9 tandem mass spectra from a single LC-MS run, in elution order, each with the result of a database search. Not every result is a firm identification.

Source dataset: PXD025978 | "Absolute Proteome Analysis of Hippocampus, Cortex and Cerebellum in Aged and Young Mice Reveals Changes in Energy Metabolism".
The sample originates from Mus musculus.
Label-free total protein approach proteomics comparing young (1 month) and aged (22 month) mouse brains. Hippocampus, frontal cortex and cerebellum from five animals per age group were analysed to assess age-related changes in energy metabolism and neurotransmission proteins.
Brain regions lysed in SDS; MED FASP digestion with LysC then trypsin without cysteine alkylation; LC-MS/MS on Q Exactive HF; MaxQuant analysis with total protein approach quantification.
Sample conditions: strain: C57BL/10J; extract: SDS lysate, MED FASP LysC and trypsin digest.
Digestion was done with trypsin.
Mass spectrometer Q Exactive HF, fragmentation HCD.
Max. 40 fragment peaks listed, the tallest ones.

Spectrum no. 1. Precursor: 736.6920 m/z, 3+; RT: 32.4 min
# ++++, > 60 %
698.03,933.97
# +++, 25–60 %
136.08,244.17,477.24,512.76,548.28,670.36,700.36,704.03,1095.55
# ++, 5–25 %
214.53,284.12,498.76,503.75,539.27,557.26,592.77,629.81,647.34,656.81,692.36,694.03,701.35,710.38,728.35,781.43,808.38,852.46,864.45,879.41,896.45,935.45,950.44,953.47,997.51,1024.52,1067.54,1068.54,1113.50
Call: LQRGGSAPEGAAYAAPRGSS[Phospho]PK (85%)
Error: +2.6 ppm
Ion assignments: {"136.08": "imm. Y", "244.17": "y2", "284.12": "int(PEG)", "477.24": "b10^2", "503.75": "b11-H2O^2", "512.76": "b11^2", "539.27": "b12-H2O^2", "548.28": "b12^2", "557.26": "y10^2", "592.77": "y11^2", "629.81": "b13^2", "656.81": "y13^2", "670.36": "b7", "704.03": "precursor-H3PO4^3", "781.43": "y8-H3PO4", "808.38": "y7", "852.46": "y9-H3PO4", "879.41": "y8", "896.45": "b9", "933.97": "b20-H3PO4^2", "935.45": "b10-H2O", "950.44": "y9", "953.47": "b10", "1024.52": "b11", "1095.55": "b12", "1113.50": "y10"}

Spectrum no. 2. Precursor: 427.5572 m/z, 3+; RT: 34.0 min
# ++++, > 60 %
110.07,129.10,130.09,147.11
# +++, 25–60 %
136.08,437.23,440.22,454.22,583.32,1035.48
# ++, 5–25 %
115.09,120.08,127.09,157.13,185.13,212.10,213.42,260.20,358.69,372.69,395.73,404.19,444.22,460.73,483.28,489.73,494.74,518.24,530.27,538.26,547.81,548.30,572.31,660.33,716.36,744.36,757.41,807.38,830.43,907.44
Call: HYRACLYAGVK (99%)
Error: +0.2 ppm
Peptide ends: one end was not made by the enzyme
Ion assignments: {"110.07": "imm. H", "129.10": "y1-H2O", "130.09": "y1-NH3", "136.08": "imm. Y", "147.11": "y1", "372.69": "b6^2", "454.22": "b7^2", "489.73": "b8^2", "518.24": "b9^2", "572.31": "y10^2", "716.36": "a6", "744.36": "b6", "1035.48": "b9"}

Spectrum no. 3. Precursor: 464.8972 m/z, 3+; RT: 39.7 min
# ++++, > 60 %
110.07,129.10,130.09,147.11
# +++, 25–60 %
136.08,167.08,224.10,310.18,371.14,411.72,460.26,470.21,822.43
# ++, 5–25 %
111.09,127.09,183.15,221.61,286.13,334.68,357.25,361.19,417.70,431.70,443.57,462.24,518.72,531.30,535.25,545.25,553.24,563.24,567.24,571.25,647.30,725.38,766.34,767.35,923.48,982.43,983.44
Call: AIQCQNFQCPLK (80%)
Ion assignments: {"129.10": "y1-H2O", "130.09": "y1-NH3", "147.11": "y1", "357.25": "y3", "460.26": "y4"}

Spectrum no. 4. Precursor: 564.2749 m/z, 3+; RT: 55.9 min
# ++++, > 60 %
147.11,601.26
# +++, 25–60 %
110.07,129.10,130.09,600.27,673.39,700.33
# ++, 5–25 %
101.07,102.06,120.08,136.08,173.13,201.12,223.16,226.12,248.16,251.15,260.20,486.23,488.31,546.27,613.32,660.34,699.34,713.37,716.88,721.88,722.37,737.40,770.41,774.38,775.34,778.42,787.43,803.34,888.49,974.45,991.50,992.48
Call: DRVN[Deamidated]DVCTNGQDLIK (95%)
Error: +2.2 ppm
Ion assignments: {"101.07": "imm. Q", "129.10": "y1-H2O", "130.09": "y1-NH3", "147.11": "y1", "260.20": "y2", "486.23": "b4", "488.31": "y4", "601.26": "b5", "673.39": "y6", "700.33": "b6", "770.41": "y7-NH3", "775.34": "a7", "787.43": "y7", "803.34": "b7", "888.49": "y8"}

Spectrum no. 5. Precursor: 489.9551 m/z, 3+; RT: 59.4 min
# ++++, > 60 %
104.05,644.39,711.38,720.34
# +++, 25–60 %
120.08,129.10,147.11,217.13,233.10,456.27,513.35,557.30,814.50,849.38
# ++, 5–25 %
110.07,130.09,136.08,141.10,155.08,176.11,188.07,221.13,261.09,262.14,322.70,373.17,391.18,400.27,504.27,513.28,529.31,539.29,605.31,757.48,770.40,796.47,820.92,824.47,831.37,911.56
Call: DRLATPGLMIRPK (99%)
Error: +2.9 ppm
Peptide ends: one end was not made by the enzyme
Ion assignments: {"104.05": "imm. M", "129.10": "y1-H2O", "130.09": "y1-NH3", "147.11": "y1", "155.08": "int(PG)", "322.70": "y5^2", "400.27": "y3", "513.35": "y4", "529.31": "a5", "539.29": "b5-H2O", "557.30": "b5", "644.39": "y5", "711.38": "b7", "757.48": "y6", "796.47": "a8", "814.50": "y7", "824.47": "b8", "911.56": "y8"}

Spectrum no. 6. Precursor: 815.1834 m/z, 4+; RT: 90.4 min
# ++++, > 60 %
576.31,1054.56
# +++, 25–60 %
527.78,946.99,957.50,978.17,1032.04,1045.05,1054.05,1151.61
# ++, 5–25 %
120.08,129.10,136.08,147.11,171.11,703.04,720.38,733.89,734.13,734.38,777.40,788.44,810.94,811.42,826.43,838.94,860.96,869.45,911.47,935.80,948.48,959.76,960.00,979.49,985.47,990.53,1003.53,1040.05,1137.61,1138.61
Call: GLTN[Deamidated]QRAQDILARDGPNALTPPPTTPEWVK (30%)
Ion assignments: {"129.10": "y1-H2O", "147.11": "y1", "171.11": "b2", "527.78": "y9^2", "576.31": "y10^2", "703.04": "b20^3", "777.40": "b14^2", "911.47": "b17^2", "946.99": "b18^2", "957.50": "y8", "985.47": "b9", "1003.53": "b19^2", "1045.05": "b20-H2O^2", "1054.05": "b20^2", "1054.56": "y9", "1151.61": "y10"}

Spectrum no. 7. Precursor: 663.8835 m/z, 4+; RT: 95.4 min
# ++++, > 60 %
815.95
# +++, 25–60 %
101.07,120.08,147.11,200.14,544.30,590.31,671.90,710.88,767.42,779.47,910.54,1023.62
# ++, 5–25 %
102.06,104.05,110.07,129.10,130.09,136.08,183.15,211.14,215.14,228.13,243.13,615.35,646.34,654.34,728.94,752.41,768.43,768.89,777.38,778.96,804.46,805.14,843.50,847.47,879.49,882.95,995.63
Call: NLQVALEQAQTILTSPEVGRRSLK picked at isotope +1 (85%)
Ion assignments: {"101.07": "imm. Q", "102.06": "imm. E", "129.10": "y1-H2O", "130.09": "y1-NH3", "147.11": "y1", "200.14": "a2", "228.13": "b2", "615.35": "y11^2", "671.90": "y12^2", "768.43": "b7", "778.96": "y14^2", "779.47": "y14^2 M+1", "1023.62": "y9-H2O"}

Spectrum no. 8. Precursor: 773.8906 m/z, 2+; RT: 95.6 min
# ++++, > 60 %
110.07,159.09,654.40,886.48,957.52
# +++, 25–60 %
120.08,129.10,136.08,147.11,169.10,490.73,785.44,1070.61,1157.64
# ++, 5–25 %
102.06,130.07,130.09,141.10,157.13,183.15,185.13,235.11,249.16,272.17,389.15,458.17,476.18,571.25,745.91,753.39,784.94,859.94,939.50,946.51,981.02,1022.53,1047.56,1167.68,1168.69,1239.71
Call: SDWSLATMPTALPR picked at isotope +1 (99%)
Ion assignments: {"157.13": "int(LA-CO)", "159.09": "imm. W", "185.13": "int(LA)", "272.17": "y2", "389.15": "b3", "458.17": "b4-H2O", "476.18": "b4", "571.25": "b5-H2O", "654.40": "y6", "785.44": "y7", "886.48": "y8", "957.52": "y9", "1070.61": "y10", "1157.64": "y11"}

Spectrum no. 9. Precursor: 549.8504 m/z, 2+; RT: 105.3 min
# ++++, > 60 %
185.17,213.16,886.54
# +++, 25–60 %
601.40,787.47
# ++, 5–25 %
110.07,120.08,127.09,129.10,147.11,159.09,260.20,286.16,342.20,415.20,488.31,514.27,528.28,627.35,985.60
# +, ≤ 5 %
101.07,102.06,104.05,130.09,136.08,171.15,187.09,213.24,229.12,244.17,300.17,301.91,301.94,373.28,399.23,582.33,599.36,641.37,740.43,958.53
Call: IVVWLDLLK (99%)
Error: +1.3 ppm
Ion assignments: {"129.10": "y1-H2O", "130.09": "y1-NH3", "147.11": "y1", "159.09": "imm. W", "185.17": "a2", "213.16": "b2", "229.12": "int(LD)", "260.20": "y2", "286.16": "int(VW)", "300.17": "int(WL)", "342.20": "int(LDL)", "373.28": "y3", "415.20": "int(WLD)", "488.31": "y4", "514.27": "int(VWLD)", "528.28": "int(WLDL)", "601.40": "y5", "787.47": "y6", "886.54": "y7", "985.60": "y8"}